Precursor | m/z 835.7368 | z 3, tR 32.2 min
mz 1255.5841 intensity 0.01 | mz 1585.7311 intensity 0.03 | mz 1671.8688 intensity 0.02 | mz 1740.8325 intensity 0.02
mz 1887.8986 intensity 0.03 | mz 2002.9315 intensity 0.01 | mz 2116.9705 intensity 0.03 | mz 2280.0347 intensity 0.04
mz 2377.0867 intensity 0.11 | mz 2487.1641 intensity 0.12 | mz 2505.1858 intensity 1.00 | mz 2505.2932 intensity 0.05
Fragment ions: 1255.5841 y10, 1740.8325 y15, 1887.8986 y16 +F, 2002.9315 y17 +D, 2116.9705 y18 +N, 2280.0347 y19 +Y, 2377.0867 y20 +P, 2505.1858 precursor
Top candidate: KPYNDFGVTVEGQYGEENFRR (confidence 90%)
Modifications: none
Formula: C111H161N31O36
Mass error: +6.6 ppm
Explained intensity: 85%
Bonds covered: 7 of 20
Neutral mass: 2504.189 Da

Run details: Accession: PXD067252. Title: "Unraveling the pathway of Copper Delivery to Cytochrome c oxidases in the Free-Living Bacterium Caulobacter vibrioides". Sampled organism(s): Caulobacter vibrioides NA1000. Conditions of this sample: strain: NA1000; material: whole cells. The protease used was trypsin. Spectrometer: timsTOF Pro.